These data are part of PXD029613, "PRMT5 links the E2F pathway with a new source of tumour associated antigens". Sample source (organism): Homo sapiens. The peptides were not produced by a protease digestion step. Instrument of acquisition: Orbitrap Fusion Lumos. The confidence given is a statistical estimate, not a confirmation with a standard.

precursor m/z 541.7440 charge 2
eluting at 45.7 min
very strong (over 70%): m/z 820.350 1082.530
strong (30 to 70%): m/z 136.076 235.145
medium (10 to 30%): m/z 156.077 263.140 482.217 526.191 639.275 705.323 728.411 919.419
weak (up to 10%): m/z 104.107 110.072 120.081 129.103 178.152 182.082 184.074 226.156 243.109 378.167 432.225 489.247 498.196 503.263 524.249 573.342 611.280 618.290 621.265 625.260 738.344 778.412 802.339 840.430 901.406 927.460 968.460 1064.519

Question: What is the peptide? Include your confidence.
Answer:
1) YVDSEGHLY, near certain

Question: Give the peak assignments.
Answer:
110.072 → immonium H
136.076 → immonium Y
182.082 → y1
235.145 → a2
263.140 → b2
378.167 → b3
432.225 → y3
489.247 → y4
618.290 → y5
705.323 → y6
802.339 → y7-H2O
820.350 → y7
901.406 → b8
919.419 → y8

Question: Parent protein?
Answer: Caveolin-1 (CAV1, Q03135), residues 6 to 14.

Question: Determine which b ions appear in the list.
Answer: b2, b3 and b8.

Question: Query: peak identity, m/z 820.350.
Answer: mz=820.350; ion=y7; description=the last 7 residues (DSEGHLY), charge 1+